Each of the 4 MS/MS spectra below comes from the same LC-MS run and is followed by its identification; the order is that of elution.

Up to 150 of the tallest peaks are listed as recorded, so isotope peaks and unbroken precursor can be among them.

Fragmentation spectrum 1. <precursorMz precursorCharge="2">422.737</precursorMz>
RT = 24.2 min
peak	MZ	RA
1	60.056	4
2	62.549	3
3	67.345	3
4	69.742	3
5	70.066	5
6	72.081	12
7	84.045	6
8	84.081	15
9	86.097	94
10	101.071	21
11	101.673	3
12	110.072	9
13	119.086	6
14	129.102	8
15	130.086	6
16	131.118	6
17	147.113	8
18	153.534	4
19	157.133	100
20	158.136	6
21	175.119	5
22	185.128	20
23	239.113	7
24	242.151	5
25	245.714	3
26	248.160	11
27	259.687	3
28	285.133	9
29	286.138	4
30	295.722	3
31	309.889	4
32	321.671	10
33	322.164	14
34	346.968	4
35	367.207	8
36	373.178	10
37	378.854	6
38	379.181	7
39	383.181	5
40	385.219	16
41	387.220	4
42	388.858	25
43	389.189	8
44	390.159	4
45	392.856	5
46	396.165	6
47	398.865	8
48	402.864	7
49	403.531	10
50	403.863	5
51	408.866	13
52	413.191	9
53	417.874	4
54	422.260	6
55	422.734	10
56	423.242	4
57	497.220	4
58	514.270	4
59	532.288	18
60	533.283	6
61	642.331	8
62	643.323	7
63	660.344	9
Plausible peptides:
1. ALQFHTK - 99%
Molecular formula: C39H61N11O10
Calculated mass: 843.4603 Da
Measured neutral mass: 843.459 Da
Residues the ladder does not order: none
Interpreted peaks: 84.045 (imm. Q-NH3); 84.081 (imm. K-NH3); 86.097 (imm. L/I); 101.071 (imm. Q); 110.072 (imm. H); 129.102 (y1-H2O+); 130.086 (y1-NH3+); 147.113 (y1+); 157.133 (a2+); 158.136 (a2+ isotope); 185.128 (b2+); 239.113 (int. HT); 242.151 (int. LQ); 248.160 (y2+); 285.133 (int. FH); 286.138 (int. FH isotope); 321.671 (y5-H2O++); 322.164 (y5-NH3++); 367.207 (y3-H2O+); 385.219 (y3+); 387.220 (y6++); 413.191 (int. QFH); 422.734 (p++); 532.288 (y4+); 642.331 (y5-H2O+); 643.323 (y5-NH3+); 660.344 (y5+)

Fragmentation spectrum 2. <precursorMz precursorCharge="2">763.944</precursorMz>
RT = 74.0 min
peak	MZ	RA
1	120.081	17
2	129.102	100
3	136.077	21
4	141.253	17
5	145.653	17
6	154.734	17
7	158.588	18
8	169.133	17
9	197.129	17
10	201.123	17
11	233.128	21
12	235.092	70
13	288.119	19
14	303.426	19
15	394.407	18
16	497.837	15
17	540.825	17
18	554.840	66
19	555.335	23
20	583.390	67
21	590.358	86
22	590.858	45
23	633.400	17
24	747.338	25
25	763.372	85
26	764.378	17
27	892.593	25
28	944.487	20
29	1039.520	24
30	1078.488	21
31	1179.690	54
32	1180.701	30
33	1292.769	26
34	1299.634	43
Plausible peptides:
1. KKQVVPVLTDAISE - 90%
Molecular formula: C68H119N17O22
Calculated mass: 1525.8716 Da
Measured neutral mass: 1525.873 Da
Residues the ladder does not order: K1-V5, P6-L8, T9-D10, S13-E14
Interpreted peaks: 169.133 (int. VP-CO); 197.129 (int. VP); 201.123 (int. IS); 235.092 (y2+); 288.119 (int. TDA); 554.840 (b10++); 583.390 (b5+); 590.358 (b11++); 590.858 (b11++ isotope); 892.593 (b8+); 944.487 (y9+); 1179.690 (b11+); 1180.701 (b11+ isotope); 1292.769 (b12+)

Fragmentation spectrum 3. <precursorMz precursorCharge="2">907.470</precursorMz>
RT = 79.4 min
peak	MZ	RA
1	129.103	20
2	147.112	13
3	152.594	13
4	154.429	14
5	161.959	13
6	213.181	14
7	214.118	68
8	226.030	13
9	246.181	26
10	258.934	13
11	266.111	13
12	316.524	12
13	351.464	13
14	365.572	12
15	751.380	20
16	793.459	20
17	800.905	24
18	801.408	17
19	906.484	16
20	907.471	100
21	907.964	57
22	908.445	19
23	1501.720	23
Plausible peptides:
1. VNVNSTYDKAFETVVK - 90%
Molecular formula: C81H128N20O27
Calculated mass: 1812.9258 Da
Measured neutral mass: 1812.925 Da
Residues the ladder does not order: V1-N2, N4-V14
Interpreted peaks: 129.103 (y1-H2O+); 147.112 (y1+); 214.118 (b2+); 246.181 (y2+); 751.380 (y13++); 800.905 (y14++); 801.408 (y14++ isotope); 907.471 (p++)

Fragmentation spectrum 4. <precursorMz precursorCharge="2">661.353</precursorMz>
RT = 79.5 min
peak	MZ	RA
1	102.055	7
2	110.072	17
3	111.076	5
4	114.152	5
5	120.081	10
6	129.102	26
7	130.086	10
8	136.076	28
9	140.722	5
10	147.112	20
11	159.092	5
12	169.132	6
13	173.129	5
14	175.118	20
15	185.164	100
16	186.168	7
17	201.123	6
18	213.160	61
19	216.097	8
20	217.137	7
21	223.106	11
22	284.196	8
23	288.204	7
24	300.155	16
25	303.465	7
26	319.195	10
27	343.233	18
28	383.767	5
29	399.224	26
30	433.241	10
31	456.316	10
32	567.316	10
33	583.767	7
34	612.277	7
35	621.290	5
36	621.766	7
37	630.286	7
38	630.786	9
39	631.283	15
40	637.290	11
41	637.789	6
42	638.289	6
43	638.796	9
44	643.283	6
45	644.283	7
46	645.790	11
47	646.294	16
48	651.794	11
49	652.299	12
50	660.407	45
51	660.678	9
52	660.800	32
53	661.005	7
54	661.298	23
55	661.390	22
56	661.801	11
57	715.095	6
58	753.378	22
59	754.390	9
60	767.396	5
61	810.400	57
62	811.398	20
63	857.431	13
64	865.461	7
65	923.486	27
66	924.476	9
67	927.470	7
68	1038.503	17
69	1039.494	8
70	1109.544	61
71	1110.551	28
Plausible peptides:
1. VIADIGGETFTAK - 99%
Molecular formula: C59H96N14O20
Calculated mass: 1320.6925 Da
Measured neutral mass: 1320.691 Da
Residues the ladder does not order: V1-I2, G7-E8, T9-F10, T11-A12
Interpreted peaks: 102.055 (imm. E); 120.081 (imm. F); 129.102 (y1-H2O+); 130.086 (y1-NH3+); 147.112 (y1+); 185.164 (a2+); 186.168 (a2+ isotope); 201.123 (y2-NH3+); 213.160 (b2+); 284.196 (b3+); 300.155 (int. IAD); 319.195 (y3+); 399.224 (b4+); 567.316 (y5+); 753.378 (y7+); 810.400 (y8+); 811.398 (y8+ isotope); 923.486 (y9+); 1038.503 (y10+); 1109.544 (y11+); 1110.551 (y11+ isotope)

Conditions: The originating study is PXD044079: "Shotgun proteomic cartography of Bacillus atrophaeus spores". The sample analysed here came from Bacillus atrophaeus ATCC 9372. Experimental condition: strain: ATCC 9372; material: spores; extract: SDS-PAGE single band, trypsin digest. Protease: trypsin. Instrument: Q Exactive HF.